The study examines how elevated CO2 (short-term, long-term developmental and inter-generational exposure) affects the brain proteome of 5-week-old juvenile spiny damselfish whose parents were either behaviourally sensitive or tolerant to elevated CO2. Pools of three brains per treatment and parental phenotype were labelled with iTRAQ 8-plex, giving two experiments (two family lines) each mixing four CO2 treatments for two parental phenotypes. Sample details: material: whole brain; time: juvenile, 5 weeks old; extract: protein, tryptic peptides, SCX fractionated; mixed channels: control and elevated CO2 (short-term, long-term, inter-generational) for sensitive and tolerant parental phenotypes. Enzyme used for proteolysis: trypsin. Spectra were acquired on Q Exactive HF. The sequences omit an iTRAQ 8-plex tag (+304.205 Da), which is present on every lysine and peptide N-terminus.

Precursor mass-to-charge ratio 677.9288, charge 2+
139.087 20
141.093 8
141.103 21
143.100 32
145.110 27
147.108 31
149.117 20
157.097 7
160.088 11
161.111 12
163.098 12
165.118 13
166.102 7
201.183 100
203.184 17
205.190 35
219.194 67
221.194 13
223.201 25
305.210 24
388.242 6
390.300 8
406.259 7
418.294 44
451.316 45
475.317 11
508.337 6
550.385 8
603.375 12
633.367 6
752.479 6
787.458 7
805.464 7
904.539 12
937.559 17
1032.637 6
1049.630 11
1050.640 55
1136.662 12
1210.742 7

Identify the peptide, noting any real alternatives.
LGQTTVK
Posterior probability: 99%

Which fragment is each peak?
ion	m/z
y1	451.316
b1	418.294
tag ion	305.210
y6	937.559
b6	904.539
b3	603.375
b2	475.317
y2	550.385
a1	390.300
b5-H2O	787.458
b5	805.464
y4	752.479

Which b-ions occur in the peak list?
b1, b2, b3, b5 and b6.

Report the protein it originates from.
ATP synthase, H+ transporting, mitochondrial F0 complex, subunit g (A0A3Q1F1V0), residues 68 to 74 (not unique: other genes encoding it, 1).

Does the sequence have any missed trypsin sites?
Missed cleavages: none.